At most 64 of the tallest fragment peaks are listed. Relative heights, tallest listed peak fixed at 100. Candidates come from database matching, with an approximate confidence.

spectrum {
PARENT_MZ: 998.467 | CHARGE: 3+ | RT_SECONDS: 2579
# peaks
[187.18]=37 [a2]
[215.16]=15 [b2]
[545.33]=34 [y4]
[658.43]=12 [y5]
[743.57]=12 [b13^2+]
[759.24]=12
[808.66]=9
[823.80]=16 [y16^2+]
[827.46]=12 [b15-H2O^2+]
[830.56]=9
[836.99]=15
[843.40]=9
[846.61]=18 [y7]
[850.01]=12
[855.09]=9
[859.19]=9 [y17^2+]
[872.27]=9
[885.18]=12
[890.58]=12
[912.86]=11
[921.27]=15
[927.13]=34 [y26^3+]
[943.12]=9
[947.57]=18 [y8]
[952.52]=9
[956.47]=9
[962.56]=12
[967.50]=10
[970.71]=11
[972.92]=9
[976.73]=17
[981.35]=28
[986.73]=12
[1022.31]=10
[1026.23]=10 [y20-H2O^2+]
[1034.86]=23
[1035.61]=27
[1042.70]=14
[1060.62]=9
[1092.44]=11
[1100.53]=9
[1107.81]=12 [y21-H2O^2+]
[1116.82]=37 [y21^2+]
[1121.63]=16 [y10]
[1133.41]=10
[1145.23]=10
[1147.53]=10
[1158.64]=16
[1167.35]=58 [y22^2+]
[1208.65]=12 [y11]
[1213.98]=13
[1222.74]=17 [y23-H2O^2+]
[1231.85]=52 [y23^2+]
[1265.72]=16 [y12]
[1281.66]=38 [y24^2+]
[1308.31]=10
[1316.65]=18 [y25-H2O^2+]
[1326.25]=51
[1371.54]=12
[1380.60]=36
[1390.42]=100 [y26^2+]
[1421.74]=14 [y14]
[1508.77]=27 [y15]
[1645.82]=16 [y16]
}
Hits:
1. TIESTETYSQHAHSVGGSSSTSTIPIC[Carbamidomethyl]R (99%)
Chemical formula: C123H197N37O48S
Bond coverage: 16 of 27
Taxon: Pogona vitticeps

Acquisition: Species sampled: Pogona vitticeps. The protease used was trypsin. The mass spectrometer was Orbitrap Fusion Lumos. Fragment tolerance: 0.5 m/z.